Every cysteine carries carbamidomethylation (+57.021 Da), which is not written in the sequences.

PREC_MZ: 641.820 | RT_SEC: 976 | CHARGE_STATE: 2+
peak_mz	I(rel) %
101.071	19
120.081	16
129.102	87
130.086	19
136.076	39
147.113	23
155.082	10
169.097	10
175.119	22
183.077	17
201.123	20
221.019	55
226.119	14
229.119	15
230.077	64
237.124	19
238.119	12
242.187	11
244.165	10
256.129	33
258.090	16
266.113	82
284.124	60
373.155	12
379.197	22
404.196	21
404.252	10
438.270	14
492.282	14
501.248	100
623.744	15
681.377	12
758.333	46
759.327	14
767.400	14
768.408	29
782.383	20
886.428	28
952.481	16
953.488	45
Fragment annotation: 147.113 (y1); 404.196 (y3); 501.248 (y4); 758.333 (y6); 886.428 (y7); 183.077 (b2); 284.124 (b3); 782.383 (b7); 129.102 (y1-H2O); 130.086 (y1-NH3); 266.113 (b3-H2O); 379.197 (b4-H2O); 155.082 (a2); 256.129 (a3); 242.187 (int. IK); 258.090 (int. PC)
Proposed peptide: [Formyl]-GPTIKPCPPCK - favoured; alternatively GPT[Formyl]IKPCPPCK - outside chance
These differ only in where the modification sits.

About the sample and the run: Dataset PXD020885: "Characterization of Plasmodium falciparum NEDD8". Organism of origin: Saccharomyces cerevisiae. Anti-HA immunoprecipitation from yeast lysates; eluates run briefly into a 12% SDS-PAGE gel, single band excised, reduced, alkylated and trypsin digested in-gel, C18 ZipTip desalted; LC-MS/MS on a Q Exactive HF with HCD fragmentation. Experimental condition: strain: BY4741; material: anti-HA immunoprecipitate of cell lysate; genotype: rub1 deletion expressing HA-tagged P. falciparum NEDD8; treatment: anti-HA immunoprecipitation; medium: YPD; extract: in-gel tryptic digest. Digestion of the proteins employed trypsin. Spectra were acquired by HCD fragmentation; the instrument was Q Exactive HF.